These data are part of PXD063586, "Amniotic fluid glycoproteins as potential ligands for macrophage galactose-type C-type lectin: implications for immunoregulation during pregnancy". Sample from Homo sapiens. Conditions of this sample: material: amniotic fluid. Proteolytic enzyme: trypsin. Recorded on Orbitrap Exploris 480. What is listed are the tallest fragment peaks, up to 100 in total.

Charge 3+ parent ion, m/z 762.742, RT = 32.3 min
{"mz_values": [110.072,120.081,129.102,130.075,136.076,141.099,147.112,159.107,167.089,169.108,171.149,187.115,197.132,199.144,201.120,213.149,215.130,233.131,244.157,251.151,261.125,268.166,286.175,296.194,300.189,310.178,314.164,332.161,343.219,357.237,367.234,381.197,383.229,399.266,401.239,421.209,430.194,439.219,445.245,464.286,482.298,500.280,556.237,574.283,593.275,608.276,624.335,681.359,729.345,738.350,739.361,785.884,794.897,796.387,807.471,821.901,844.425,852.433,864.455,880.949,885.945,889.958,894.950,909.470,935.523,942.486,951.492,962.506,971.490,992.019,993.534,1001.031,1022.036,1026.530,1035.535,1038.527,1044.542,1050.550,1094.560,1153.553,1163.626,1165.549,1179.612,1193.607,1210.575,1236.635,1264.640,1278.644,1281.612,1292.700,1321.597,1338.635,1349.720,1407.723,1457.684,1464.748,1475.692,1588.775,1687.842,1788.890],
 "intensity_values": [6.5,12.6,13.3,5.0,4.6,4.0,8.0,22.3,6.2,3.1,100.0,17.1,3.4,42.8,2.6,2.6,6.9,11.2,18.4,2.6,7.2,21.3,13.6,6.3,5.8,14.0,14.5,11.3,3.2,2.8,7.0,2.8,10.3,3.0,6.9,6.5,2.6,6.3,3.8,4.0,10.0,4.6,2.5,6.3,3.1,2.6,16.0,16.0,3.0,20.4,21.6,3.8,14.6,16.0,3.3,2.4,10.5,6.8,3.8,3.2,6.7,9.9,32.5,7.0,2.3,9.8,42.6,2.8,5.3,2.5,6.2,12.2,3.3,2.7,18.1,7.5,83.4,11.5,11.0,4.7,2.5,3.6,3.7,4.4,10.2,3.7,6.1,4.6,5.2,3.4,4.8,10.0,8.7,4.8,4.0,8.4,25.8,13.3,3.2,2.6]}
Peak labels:
ion	m/z
y1 +K	147.112
y2 +Y	310.178
y3 +E	439.219
y6 +NGK(+58.01)	796.387
y7 +L	909.470
y9 +DW	1210.575
y10 +Q	1338.635
y11 +H	1475.692
y11^2	738.350
y12 +L	1588.775
y12^2	794.897
y13 +V	1687.842
y13^2	844.425
y14 +T	1788.890
y14^2	894.950
y15^2 +L	951.492
y16^2 +V	1001.031
y17^2 +S	1044.542
b2 +VV	199.144
b3 +S	286.175
y1-H2O	129.102
y3-H2O	421.209
y10-NH3	1321.597
y11-H2O	1457.684
y11-H2O^2	729.345
y12-H2O^2	785.884
y14-H2O^2	885.945
y15-H2O^2	942.486
y16-H2O^2	992.019
y17-H2O^2	1035.535
b3-H2O	268.166
b4-H2O	367.234
a2	171.149
int LH	251.151
int SVL	300.189
int SVLT	401.239
immonium H	110.072
immonium Y	136.076
Candidates, best first: {"VVSVLTVLHQDWLNGK(+58.01)EYK": "about even"}